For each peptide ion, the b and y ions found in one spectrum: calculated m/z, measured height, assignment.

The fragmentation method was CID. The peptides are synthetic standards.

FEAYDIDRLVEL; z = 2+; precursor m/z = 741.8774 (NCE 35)
261.14 9.0 "y2", 277.12 7.0 "b2", 348.16 5.0 "b3", 360.21 3.0 "y3", 473.30 2.0 "y4", 505.73 1.0 "b8^2", 511.22 3.0 "b4", 562.27 13.0 "b9^2", 603.82 2.0 "y10^2", 611.81 21.0 "b10^2"
626.25 15.0 "b5", 629.40 9.0 "y5", 668.34 5.0 "y11^2", 676.33 90.0 "b11^2", 854.36 6.0 "b7", 857.51 7.0 "y7", 972.54 10.0 "y8", 1010.46 8.0 "b8", 1123.54 19.0 "b9", 1135.60 7.0 "y9"
1206.64 11.0 "y10", 1222.61 100.0 "b10", 1351.65 4.0 "b11"

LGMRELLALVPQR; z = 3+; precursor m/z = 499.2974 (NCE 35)
175.12 2.0 "y1", 200.62 4.0 "y3^2", 250.15 2.0 "y4^2", 306.70 2.0 "y5^2", 342.21 4.0 "y6^2", 398.76 1.0 "y7^2", 400.23 73.0 "y3", 407.24 5.0 "b7^2", 442.75 26.0 "b8^2", 548.83 100.0 "b10^2"
587.30 1.0 "b5", 612.38 10.0 "y5", 683.42 6.0 "y6", 700.38 2.0 "b6", 813.47 5.0 "b7", 884.50 11.0 "b8", 997.59 6.0 "b9", 1096.65 2.0 "b10"

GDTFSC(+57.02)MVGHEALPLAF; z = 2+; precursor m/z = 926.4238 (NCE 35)
447.26 44.0 "y4", 560.34 6.0 "y5", 703.30 3.0 "b13^2", 716.34 2.0 "y13^2", 751.82 10.0 "b14^2", 760.42 1.0 "y7", 789.88 2.0 "y14^2", 799.27 4.0 "b7", 808.37 23.0 "b15^2", 843.88 53.0 "b16^2"
897.48 1.0 "y8", 898.34 11.0 "b8", 954.50 3.0 "y9", 955.36 1.0 "b9", 1053.57 1.0 "y10", 1092.42 1.0 "b10", 1221.47 1.0 "b11", 1292.50 11.0 "b12", 1405.59 100.0 "b13"

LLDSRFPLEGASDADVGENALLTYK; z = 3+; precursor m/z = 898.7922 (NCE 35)
310.18 7.0 "y2", 342.20 1.0 "b3", 411.22 24.0 "y3", 524.31 22.0 "y4", 536.30 1.0 "b9^2", 554.31 2.0 "y10^2", 564.81 2.0 "b10^2", 585.34 6.0 "b5", 600.32 7.0 "b11^2", 611.82 1.0 "y11^2"
637.39 11.0 "y5", 643.84 4.0 "b12^2", 647.34 1.0 "y12^2", 701.35 11.0 "b13^2", 708.43 6.0 "y6", 732.40 10.0 "b6", 736.87 23.0 "b14^2", 748.37 4.0 "y14^2", 783.89 2.0 "y15^2", 794.39 47.0 "b15^2"
812.40 5.0 "y16^2", 822.47 18.0 "y7", 829.46 6.0 "b7", 843.92 92.0 "b16^2", 872.43 23.0 "b17^2", 876.92 3.0 "y17^2", 933.46 3.0 "y18^2", 936.95 13.0 "b18^2", 942.54 6.0 "b8", 951.51 19.0 "y8"
981.99 3.0 "y19^2", 993.97 6.0 "b19^2", 1008.54 100.0 "y9", 1029.49 20.0 "b20^2", 1055.52 5.0 "y20^2", 1071.58 15.0 "b9", 1086.03 51.0 "b21^2", 1107.60 19.0 "y10", 1128.60 6.0 "b10", 1133.57 15.0 "y21^2"
1142.58 69.0 "b22^2", 1177.09 4.0 "y22^2", 1193.10 30.0 "b23^2", 1199.64 9.0 "b11", 1222.63 21.0 "y11", 1234.60 8.0 "y23^2", 1274.63 14.0 "b24^2", 1286.67 2.0 "b12", 1293.67 7.0 "y12", 1401.70 2.0 "b13"
1408.70 3.0 "y13", 1472.74 2.0 "b14", 1495.73 3.0 "y14", 1587.76 2.0 "b15"

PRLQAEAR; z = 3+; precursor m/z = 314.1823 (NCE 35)
127.58 2.1 "b2^2", 175.12 10.3 "y1", 184.13 7.2 "b3^2", 188.10 1.0 "y3^2", 223.62 16.5 "y4^2", 246.16 100.0 "y2", 248.16 83.5 "b4^2", 254.16 51.6 "b2", 283.67 39.2 "b5^2", 287.65 2.1 "y5^2"
344.19 22.7 "y6^2", 348.20 23.7 "b6^2", 367.25 17.5 "b3", 375.20 88.7 "y3", 383.71 15.5 "b7^2", 422.24 42.3 "y7^2", 446.24 89.7 "y4", 495.30 28.9 "b4", 566.34 11.3 "b5", 574.29 3.1 "y5"

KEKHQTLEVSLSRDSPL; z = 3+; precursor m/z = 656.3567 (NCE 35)
229.15 19.0 "y2", 258.14 1.0 "b2", 316.19 4.0 "y3", 326.18 1.0 "b5^2", 337.68 2.0 "y6^2", 376.71 3.0 "b6^2", 386.24 9.0 "b3", 431.21 2.0 "y4", 433.25 16.0 "b7^2", 437.74 2.0 "y8^2"
487.27 4.0 "y9^2", 497.77 34.0 "b8^2", 523.30 5.0 "b4", 547.30 46.0 "b9^2", 551.79 3.0 "y10^2", 587.31 11.0 "y5", 590.82 35.0 "b10^2", 608.33 3.0 "y11^2", 647.36 84.0 "b11^2", 674.35 41.0 "y6"
690.88 12.0 "b12^2", 722.89 3.0 "y13^2", 752.40 2.0 "b6", 768.93 15.0 "b13^2", 787.43 28.0 "y7", 791.42 27.0 "y14^2", 826.44 13.0 "b14^2", 855.46 10.0 "y15^2", 865.49 3.0 "b7", 869.96 100.0 "b15^2"
874.46 51.0 "y8", 919.98 20.0 "y16^2", 973.53 24.0 "y9", 994.53 4.0 "b8", 1093.60 2.0 "b9", 1102.57 11.0 "y10", 1215.66 2.0 "y11", 1316.71 2.0 "y12"

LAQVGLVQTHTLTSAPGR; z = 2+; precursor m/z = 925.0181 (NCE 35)
313.19 12.0 "b3", 329.19 33.0 "y3", 400.23 16.0 "y4", 412.26 8.0 "b4", 469.28 8.0 "b5", 470.25 6.0 "y9^2", 487.26 19.0 "y5", 520.78 2.0 "y10^2", 524.30 2.0 "b10^2", 574.82 4.0 "b11^2"
582.36 17.0 "b6", 584.81 2.0 "y11^2", 588.31 51.0 "y6", 631.37 4.0 "b12^2", 634.34 4.0 "y12^2", 681.43 27.0 "b7", 690.88 7.0 "y13^2", 701.39 37.0 "y7", 719.39 24.0 "y14^2", 725.41 4.0 "b14^2"
768.93 33.0 "y15^2", 802.44 47.0 "y8", 809.49 19.0 "b8", 832.96 21.0 "y16^2", 837.96 9.0 "b17^2", 868.48 8.0 "y17^2", 910.54 13.0 "b9", 939.50 56.0 "y9", 1040.55 79.0 "y10", 1047.59 18.0 "b10"
1148.64 15.0 "b11", 1168.61 100.0 "y11", 1261.73 18.0 "b12", 1267.68 80.0 "y12", 1362.77 16.0 "b13", 1380.76 18.0 "y13", 1437.78 53.0 "y14", 1449.81 7.0 "b14", 1520.84 26.0 "b15", 1536.85 10.0 "y15"
1674.92 7.0 "b17"

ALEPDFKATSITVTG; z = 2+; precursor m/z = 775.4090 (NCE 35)
276.16 2.0 "y3", 314.17 7.0 "b3", 377.20 7.0 "y4", 401.21 2.0 "b7^2", 490.29 2.0 "y5", 526.25 2.0 "b5", 530.77 3.0 "b10^2", 577.32 6.0 "y6", 587.31 3.0 "b11^2", 618.83 24.0 "y12^2"
637.83 17.0 "b12^2", 673.32 17.0 "b6", 678.37 100.0 "y7", 683.35 11.0 "y13^2", 687.37 26.0 "b13^2", 737.89 86.0 "b14^2", 739.89 3.0 "y14^2", 749.40 2.0 "y8", 801.41 9.0 "b7", 872.45 4.0 "b8"
877.50 2.0 "y9", 973.50 9.0 "b9", 1024.57 4.0 "y10", 1060.53 7.0 "b10", 1173.61 30.0 "b11", 1236.65 22.0 "y12", 1274.66 8.0 "b12", 1373.73 8.0 "b13"

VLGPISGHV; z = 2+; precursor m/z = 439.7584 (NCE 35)
213.16 28.0 "b2", 270.18 7.0 "b3", 305.17 4.0 "y6^2", 312.17 3.0 "y3", 333.68 21.0 "y7^2", 381.22 5.0 "b8^2", 390.22 7.0 "y8^2", 399.20 5.0 "y4", 480.32 2.0 "b5", 512.28 1.0 "y5"
567.35 2.0 "b6", 609.34 11.0 "y6", 666.36 100.0 "y7", 779.44 3.0 "y8"

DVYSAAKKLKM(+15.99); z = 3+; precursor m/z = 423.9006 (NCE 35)
215.10 9.0 "b2", 403.25 4.0 "y7^2", 407.23 1.0 "y3", 446.77 11.0 "y8^2", 528.30 100.0 "y9^2", 552.82 2.0 "b10^2"

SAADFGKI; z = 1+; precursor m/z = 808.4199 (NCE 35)
260.20 13.0 "y2", 317.22 26.0 "y3", 345.14 15.0 "b4", 464.29 100.0 "y4", 492.21 62.0 "b5", 549.23 54.0 "b6", 579.31 28.0 "y5", 650.35 29.0 "y6", 677.33 64.0 "b7", 721.39 5.0 "y7"

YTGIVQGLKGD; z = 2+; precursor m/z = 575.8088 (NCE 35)
191.07 6.4 "y2", 265.12 21.3 "b2", 319.16 29.8 "y3", 322.14 7.4 "b3", 358.70 2.1 "y7^2", 432.25 6.4 "y4", 435.22 22.3 "b4", 443.75 4.3 "y9^2", 480.78 5.3 "b9^2", 489.27 48.9 "y5"
494.28 13.8 "y10^2", 509.29 16.0 "b10^2", 534.29 25.5 "b5", 617.33 30.9 "y6", 662.35 18.1 "b6", 716.39 100.0 "y7", 719.37 4.3 "b7", 829.48 7.4 "y8", 832.46 35.1 "b8", 886.50 79.8 "y9"
960.55 22.3 "b9", 987.55 7.4 "y10"

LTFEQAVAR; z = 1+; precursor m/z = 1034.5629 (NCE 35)
345.22 3.0 "y3", 362.21 4.0 "b3", 416.26 10.0 "y4", 491.25 5.0 "b4", 544.32 100.0 "y5", 619.31 7.0 "b5", 673.36 15.0 "y6", 690.35 21.0 "b6", 789.41 12.0 "b7", 820.43 17.0 "y7"
860.45 6.0 "b8", 921.48 7.0 "y8"

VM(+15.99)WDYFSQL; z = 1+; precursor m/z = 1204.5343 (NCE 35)
494.26 2.0 "y4", 548.22 7.0 "b4", 657.32 7.0 "y5", 711.28 18.0 "b5", 772.35 5.0 "y6", 858.35 56.0 "b6", 945.38 25.0 "b7", 958.43 23.0 "y7", 1073.44 100.0 "b8", 1105.47 3.0 "y8"